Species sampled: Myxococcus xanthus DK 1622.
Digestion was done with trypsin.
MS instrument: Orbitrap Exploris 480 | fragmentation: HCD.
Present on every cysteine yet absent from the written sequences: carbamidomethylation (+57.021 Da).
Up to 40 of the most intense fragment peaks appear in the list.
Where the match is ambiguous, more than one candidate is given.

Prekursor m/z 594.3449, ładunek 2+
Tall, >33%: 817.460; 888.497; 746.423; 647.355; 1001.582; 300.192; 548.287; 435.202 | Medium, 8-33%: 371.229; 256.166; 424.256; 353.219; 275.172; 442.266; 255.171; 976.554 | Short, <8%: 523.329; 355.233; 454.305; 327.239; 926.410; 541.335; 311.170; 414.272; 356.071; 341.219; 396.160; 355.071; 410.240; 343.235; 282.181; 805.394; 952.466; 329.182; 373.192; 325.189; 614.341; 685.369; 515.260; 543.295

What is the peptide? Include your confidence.
SVLAAVVLCAGK
Estimated confidence: 99%

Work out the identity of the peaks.
275.172	y3
435.202	y4
548.287	y5
647.355	y6
746.423	y7
817.460	y8
888.497	y9
1001.582	y10
300.192	b3
371.229	b4
442.266	b5
541.335	b6
282.181	b3-H2O
353.219	b4-H2O
424.256	b5-H2O
523.329	b6-H2O
343.235	a4
414.272	a5
256.166	int(LAA)
341.219	int(AAVV)
355.233	int(VLAA)
373.192	int(VLC)

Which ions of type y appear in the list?
y3, y4, y5, y6, y7, y8, y9 and y10.

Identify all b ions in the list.
b3, b4, b5 and b6.

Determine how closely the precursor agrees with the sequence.
Error +0.7 ppm vs. calculated m/z 594.3445.

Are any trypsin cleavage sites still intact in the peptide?
Zero missed sites.